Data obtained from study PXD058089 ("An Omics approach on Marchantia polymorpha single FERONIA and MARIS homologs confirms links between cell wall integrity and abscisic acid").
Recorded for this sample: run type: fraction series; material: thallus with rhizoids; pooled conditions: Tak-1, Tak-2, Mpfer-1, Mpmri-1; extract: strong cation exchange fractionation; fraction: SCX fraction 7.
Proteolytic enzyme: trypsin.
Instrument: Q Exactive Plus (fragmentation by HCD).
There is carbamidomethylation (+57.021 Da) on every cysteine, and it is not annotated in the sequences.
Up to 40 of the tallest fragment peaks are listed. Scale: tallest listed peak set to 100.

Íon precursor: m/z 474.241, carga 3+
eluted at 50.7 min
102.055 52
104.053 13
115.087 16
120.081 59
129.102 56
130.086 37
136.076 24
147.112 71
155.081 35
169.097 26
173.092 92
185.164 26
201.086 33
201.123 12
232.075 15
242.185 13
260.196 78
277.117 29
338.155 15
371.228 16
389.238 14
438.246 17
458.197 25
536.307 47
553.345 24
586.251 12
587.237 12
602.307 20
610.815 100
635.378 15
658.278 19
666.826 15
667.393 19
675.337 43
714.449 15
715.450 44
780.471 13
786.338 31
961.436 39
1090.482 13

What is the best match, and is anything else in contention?
AEGREDQVFELK, probability 99%

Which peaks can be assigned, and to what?
y10++ = 610.815, a2+ = 173.092, y2+ = 260.196, y1+ = 147.112, immonium F = 120.081, y1-H2O+ = 129.102, immonium E = 102.055, y4+ = 536.307, y11++ = 675.337, y1-NH3+ = 130.086, b2+ = 201.086, b7+ = 786.338, FE internal = 277.117, GRED internal = 458.197, y10-NH3++ = 602.307, b6+ = 658.278, y3-H2O+ = 371.228, y11-NH3++ = 666.826, y5+ = 635.378, y3+ = 389.238, y2-H2O+ = 242.185

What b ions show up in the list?
b2, b6 and b7.

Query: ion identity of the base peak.
At m/z 610.815: y10++, corresponding to the last 10 residues (GREDQVFELK), charge 2+.

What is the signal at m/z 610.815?
For m/z 610.815, the assignment is y10++: the last 10 residues (GREDQVFELK), charge 2+.